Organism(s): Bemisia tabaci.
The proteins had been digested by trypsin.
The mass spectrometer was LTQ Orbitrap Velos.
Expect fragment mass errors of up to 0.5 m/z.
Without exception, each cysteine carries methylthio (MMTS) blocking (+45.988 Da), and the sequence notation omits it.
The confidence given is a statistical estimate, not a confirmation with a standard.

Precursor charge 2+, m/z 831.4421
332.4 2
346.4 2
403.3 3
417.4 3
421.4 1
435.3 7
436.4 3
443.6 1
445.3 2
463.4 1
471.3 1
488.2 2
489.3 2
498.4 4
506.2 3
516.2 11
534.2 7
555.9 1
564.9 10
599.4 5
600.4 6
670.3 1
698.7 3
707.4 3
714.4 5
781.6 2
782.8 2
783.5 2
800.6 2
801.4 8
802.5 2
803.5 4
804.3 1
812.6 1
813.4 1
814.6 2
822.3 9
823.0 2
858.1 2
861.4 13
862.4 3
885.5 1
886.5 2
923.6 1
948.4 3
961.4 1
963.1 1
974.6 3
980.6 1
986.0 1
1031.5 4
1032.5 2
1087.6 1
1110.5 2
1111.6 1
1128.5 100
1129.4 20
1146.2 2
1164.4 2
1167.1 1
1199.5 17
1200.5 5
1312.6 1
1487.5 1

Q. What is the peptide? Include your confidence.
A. VCTIAPGLFDTPLLR, probability 0.99

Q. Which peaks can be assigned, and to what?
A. 498.4 = y4; 599.4 = y5; 714.4 = y6; 861.4 = y7; 974.6 = y8; 1031.5 = y9; 1128.5 = y10; 564.9 = y10++; 1199.5 = y11; 600.4 = y11++; 707.4 = y13++; 534.2 = b5; 801.4 = b8; 948.4 = b9; 1164.4 = b11; 445.3 = b4-H2O; 516.2 = b5-H2O; 783.5 = b8-H2O; 435.3 = a4; 506.2 = a5; 822.3 = precursor-H2O++; 802.5 = b8 M+1; 862.4 = y7 M+1; 1032.5 = y9 M+1; 1129.4 = y10 M+1; 1200.5 = y11 M+1